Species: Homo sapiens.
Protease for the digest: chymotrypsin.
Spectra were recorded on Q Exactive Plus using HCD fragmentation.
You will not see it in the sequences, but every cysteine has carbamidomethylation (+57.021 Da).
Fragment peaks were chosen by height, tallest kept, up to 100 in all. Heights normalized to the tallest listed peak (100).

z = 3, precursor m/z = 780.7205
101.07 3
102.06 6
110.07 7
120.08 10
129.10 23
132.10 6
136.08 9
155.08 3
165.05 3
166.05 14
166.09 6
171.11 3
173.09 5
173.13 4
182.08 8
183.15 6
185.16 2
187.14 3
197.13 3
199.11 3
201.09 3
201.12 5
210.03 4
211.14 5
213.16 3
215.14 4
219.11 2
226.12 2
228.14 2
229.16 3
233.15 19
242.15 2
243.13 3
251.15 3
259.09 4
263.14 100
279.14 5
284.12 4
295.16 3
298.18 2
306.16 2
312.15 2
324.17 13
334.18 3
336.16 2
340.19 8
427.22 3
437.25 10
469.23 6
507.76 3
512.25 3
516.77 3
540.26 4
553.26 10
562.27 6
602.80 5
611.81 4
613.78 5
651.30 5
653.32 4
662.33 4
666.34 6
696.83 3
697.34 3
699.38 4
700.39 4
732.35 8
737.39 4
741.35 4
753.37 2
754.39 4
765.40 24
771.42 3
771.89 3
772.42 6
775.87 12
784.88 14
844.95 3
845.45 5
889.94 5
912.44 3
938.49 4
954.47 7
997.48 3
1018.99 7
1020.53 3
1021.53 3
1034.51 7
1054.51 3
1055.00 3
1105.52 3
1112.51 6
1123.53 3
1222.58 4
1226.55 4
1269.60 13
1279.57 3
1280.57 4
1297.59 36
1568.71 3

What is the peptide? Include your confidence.
SVHRGEVPCTVTSASPLEEATL (0.99)

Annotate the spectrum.
102.06 immonium E, 110.07 immonium H, 132.10 y1+, 215.14 y2-H2O+, 233.15 y2+, 298.18 int SPL, 306.16 b3-H2O+, 324.17 b3+, 340.19 int PLE, 427.22 int SPLE, 469.23 int PLEE, 540.26 int PLEEA, 553.26 b10-H2O++, 562.27 y5+, 602.80 b11-H2O++, 611.81 b11++, 653.32 b12-H2O++, 662.33 b12++, 666.34 b6+, 696.83 b13-H2O++, 732.35 b14-H2O++, 741.35 b14++, 765.40 b7+, 772.42 y7+, 775.87 b15-H2O++, 784.88 b15++, 889.94 b17++, 954.47 b18++, 1018.99 b19++, 1054.51 b20++, 1105.52 b10-H2O+, 1123.53 b10+

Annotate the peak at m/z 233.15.
The peak at m/z 233.15 belongs to y2+, i.e. the last 2 residues (TL), charge 1+.

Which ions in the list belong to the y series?
y1, y2, y5 and y7.

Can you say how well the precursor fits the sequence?
Calculated m/z 780.7215 implies an error of -1.3 ppm.